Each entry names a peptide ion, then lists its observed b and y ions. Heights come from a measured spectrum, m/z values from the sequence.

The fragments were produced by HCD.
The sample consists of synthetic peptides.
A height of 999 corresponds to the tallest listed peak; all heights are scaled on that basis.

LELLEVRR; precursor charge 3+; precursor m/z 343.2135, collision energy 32
```
(175.12, 809) [y1]
(215.65, 380) [y3^2]
(243.13, 420) [b2]
(280.17, 60) [y4^2]
(331.22, 40) [y2]
(336.71, 410) [y5^2]
(356.22, 70) [b3]
(393.25, 999) [y6^2]
(430.29, 130) [y3]
(457.77, 659) [y7^2]
(559.33, 190) [y4]
(672.42, 210) [y5]
```

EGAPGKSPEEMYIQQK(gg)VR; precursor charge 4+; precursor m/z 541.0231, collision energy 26
```
(175.12, 150) [y1]
(187.07, 190) [b2]
(258.11, 140) [b3]
(274.19, 330) [y2]
(322.70, 50) [y4^2]
(386.72, 140) [y5^2]
(443.27, 150) [y6^2]
(491.73, 60) [b10^2]
(512.26, 90) [y11^3]
(516.33, 400) [y3]
(524.80, 200) [y7^2]
(557.25, 40) [b11^2]
(590.32, 190) [y8^2]
(602.98, 220) [y14^3]
(635.33, 999) [y15^3]
(638.78, 70) [b12^2]
(644.38, 769) [y4]
(654.84, 170) [y9^2]
(695.32, 50) [b13^2]
(719.36, 40) [y10^2]
(767.89, 110) [y11^2]
(772.44, 689) [y5]
(811.40, 60) [y12^2]
(885.53, 190) [y6]
(982.45, 30) [b10]
(1048.59, 80) [y7]
(1113.49, 60) [b11]
(1276.55, 30) [b12]
```

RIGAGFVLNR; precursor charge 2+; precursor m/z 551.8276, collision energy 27
```
(175.12, 999) [y1]
(270.19, 80) [b2]
(289.16, 70) [y2]
(351.21, 70) [b7^2]
(407.75, 70) [b8^2]
(473.78, 70) [y9^2]
(602.34, 290) [b6]
(701.41, 639) [b7]
(705.40, 70) [y6]
(776.44, 70) [y7]
(814.49, 500) [b8]
(833.46, 330) [y8]
(928.54, 689) [b9]
(946.55, 789) [y9]
```

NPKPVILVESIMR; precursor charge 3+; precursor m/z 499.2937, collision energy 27
```
(175.12, 140) [y1]
(306.16, 110) [y2]
(367.70, 60) [y6^2]
(381.75, 150) [b7^2]
(419.24, 150) [y3]
(431.28, 70) [b8^2]
(506.28, 549) [y4]
(536.32, 210) [b5]
(635.32, 999) [y5]
(649.40, 699) [b6]
(734.39, 539) [y6]
(762.49, 619) [b7]
(847.47, 130) [y7]
(861.56, 40) [b8]
```

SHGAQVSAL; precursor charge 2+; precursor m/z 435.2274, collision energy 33
```
(132.10, 809) [y1]
(203.14, 400) [y2]
(225.10, 380) [b2]
(241.11, 90) [b5^2]
(282.12, 180) [b3]
(290.17, 30) [y3]
(290.65, 20) [b6^2]
(334.16, 70) [b7^2]
(353.16, 330) [b4]
(369.68, 20) [b8^2]
(481.22, 999) [b5]
(580.28, 440) [b6]
(667.32, 200) [b7]
(738.35, 120) [b8]
```

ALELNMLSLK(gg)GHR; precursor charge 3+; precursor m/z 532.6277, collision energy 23
```
(185.13, 170) [b2]
(314.17, 50) [b3]
(406.23, 20) [y6^2]
(528.29, 20) [y8^2]
(585.31, 100) [y9^2]
(641.86, 230) [y10^2]
(642.85, 30) [b11^2]
(706.38, 999) [y11^2]
(762.92, 40) [y12^2]
(811.45, 20) [y6]
```

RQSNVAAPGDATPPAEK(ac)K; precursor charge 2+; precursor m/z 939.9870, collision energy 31
```
(147.11, 30) [y1]
(317.22, 200) [y2]
(446.26, 60) [y3]
(585.31, 30) [b5]
(614.35, 80) [y5]
(656.35, 140) [b6]
(711.40, 999) [y6]
(727.38, 410) [b7]
(812.45, 60) [y7]
(883.49, 110) [y8]
(996.49, 350) [b10]
(1067.52, 80) [b11]
(1152.59, 250) [y11]
(1168.57, 619) [b12]
(1433.71, 60) [b15]
(1562.76, 120) [b16]
```

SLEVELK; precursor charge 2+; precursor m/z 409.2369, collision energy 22
```
(147.11, 30) [y1]
(201.12, 460) [b2]
(260.20, 110) [y2]
(330.17, 60) [b3]
(365.72, 70) [y6^2]
(389.24, 40) [y3]
(488.31, 180) [y4]
(617.35, 999) [y5]
(730.43, 30) [y6]
```

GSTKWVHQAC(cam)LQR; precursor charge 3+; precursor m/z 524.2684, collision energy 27
```
(175.12, 333) [y1]
(398.71, 333) [b7^2]
(456.73, 500) [y7^2]
(462.74, 333) [b8^2]
(498.26, 166) [b9^2]
(506.26, 500) [y8^2]
(599.30, 666) [y9^2]
(647.33, 999) [y5]
(659.35, 333) [b6]
(663.35, 666) [y10^2]
(713.87, 333) [y11^2]
(775.39, 500) [y6]
(796.41, 333) [b7]
```

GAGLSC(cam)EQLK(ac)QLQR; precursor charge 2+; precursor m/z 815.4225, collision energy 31
```
(129.07, 60) [b2]
(175.12, 250) [y1]
(186.09, 280) [b3]
(299.17, 120) [b4]
(303.18, 280) [y2]
(386.20, 70) [b5]
(416.26, 330) [y3]
(544.32, 579) [y4]
(546.23, 20) [b6]
(622.82, 30) [y9^2]
(666.34, 10) [y10^2]
(675.28, 40) [b7]
(714.43, 749) [y5]
(803.34, 40) [b8]
(827.51, 539) [y6]
(916.42, 60) [b9]
(955.57, 539) [y7]
(1084.61, 509) [y8]
(1086.52, 30) [b10]
(1244.64, 589) [y9]
(1331.67, 999) [y10]
(1444.76, 20) [y11]
(1501.78, 20) [y12]
```

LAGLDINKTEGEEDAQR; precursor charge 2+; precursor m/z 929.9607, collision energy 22
```
(175.12, 250) [y1]
(242.15, 140) [b3]
(355.23, 80) [b4]
(374.21, 939) [y3]
(470.26, 539) [b5]
(489.24, 270) [y4]
(583.34, 200) [b6]
(618.28, 300) [y5]
(695.33, 460) [y12^2]
(697.39, 180) [b7]
(747.33, 90) [y6]
(752.85, 320) [y13^2]
(804.35, 669) [y7]
(809.39, 150) [y14^2]
(825.48, 340) [b8]
(837.90, 999) [y15^2]
(873.42, 220) [y16^2]
(926.53, 250) [b9]
(933.39, 400) [y8]
(1034.44, 939) [y9]
(1055.57, 529) [b10]
(1162.53, 280) [y10]
(1241.64, 200) [b12]
(1276.58, 589) [y11]
(1370.68, 100) [b13]
(1389.66, 200) [y12]
(1485.71, 420) [b14]
(1504.69, 200) [y13]
(1556.74, 90) [b15]
```

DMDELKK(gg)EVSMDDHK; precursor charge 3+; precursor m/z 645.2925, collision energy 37
```
(147.11, 340) [y1]
(247.07, 539) [b2]
(284.17, 869) [y2]
(362.10, 400) [b3]
(366.65, 50) [y6^2]
(399.20, 250) [y3]
(491.14, 230) [b4]
(514.23, 280) [y4]
(601.78, 80) [y9^2]
(645.27, 130) [y5]
(665.82, 220) [y10^2]
(732.30, 999) [y6]
(831.37, 420) [y7]
(844.40, 140) [y13^2]
(960.41, 330) [y8]
(1202.55, 230) [y9]
```

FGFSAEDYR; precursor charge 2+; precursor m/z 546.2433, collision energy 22
```
(205.10, 341) [b2]
(338.18, 317) [y2]
(352.17, 244) [b3]
(439.20, 122) [b4]
(444.20, 536) [y7^2]
(453.21, 97) [y3]
(472.71, 24) [y8^2]
(510.23, 73) [b5]
(582.25, 341) [y4]
(653.29, 487) [y5]
(740.32, 999) [y6]
(754.30, 122) [b7]
(887.39, 366) [y7]
(944.41, 439) [y8]
```